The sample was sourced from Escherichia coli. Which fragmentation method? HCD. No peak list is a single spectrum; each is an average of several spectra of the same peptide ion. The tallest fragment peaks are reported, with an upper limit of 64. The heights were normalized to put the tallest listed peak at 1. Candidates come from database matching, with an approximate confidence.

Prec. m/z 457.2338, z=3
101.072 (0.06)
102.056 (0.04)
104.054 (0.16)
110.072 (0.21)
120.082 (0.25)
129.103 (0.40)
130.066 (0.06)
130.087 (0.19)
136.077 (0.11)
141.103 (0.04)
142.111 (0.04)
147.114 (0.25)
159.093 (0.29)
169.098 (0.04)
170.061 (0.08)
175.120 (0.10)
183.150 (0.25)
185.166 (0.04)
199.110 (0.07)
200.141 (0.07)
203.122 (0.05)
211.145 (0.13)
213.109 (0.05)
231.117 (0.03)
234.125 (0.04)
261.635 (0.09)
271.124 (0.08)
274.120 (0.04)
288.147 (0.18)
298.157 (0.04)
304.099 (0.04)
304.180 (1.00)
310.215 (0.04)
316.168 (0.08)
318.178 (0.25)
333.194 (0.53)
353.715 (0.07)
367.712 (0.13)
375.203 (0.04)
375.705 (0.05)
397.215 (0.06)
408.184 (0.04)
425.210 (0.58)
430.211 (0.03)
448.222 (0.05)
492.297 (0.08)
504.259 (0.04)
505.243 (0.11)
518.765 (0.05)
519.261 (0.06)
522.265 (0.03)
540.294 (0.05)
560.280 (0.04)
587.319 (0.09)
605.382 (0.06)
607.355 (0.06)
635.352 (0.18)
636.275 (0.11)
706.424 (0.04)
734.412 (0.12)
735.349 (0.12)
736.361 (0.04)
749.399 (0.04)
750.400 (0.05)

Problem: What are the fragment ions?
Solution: 104.054: Imm-M, 110.072: Imm-H, 129.103: y1-H2O, 130.087: y1-NH3, 147.114: y1, 159.093: Imm-W, 183.150: int(PL-CO), 203.122: int(VM-CO), 211.145: int(PL), 213.109: b3(2+), 231.117: int(VM), 261.635: b4(2+), 271.124: b2-NH3, 288.147: b2, 304.099: int(MGN(+0.98)), 310.215: int(PLV), 316.168: y2-NH3, 318.178: b5(2+), 333.194: y2, 367.712: b6(2+), 397.215: a3, 408.184: b3-NH3, 425.210: b3, 430.211: y3-H2O, 448.222: y3, 504.259: b4-H2O, 505.243: y4, 519.261: b9(2+), 522.265: b4, 607.355: a5, 635.352: b5, 706.424: a6, 734.412: b6, 735.349: y6, 736.361: y6 iso1

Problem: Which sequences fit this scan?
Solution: MRHPLVMGN(+0.98)WK [99%]

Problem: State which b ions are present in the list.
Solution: b2, b3, b4, b5, b6 and b9.

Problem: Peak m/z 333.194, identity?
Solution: The peak at m/z 333.194 is the ion y2, which here means the last 2 residues (WK), charge 1+.

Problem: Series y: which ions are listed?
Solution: y1, y2, y3, y4 and y6.

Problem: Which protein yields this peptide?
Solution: Triosephosphate isomerase (tpiA, P0A858), residues 1 to 11.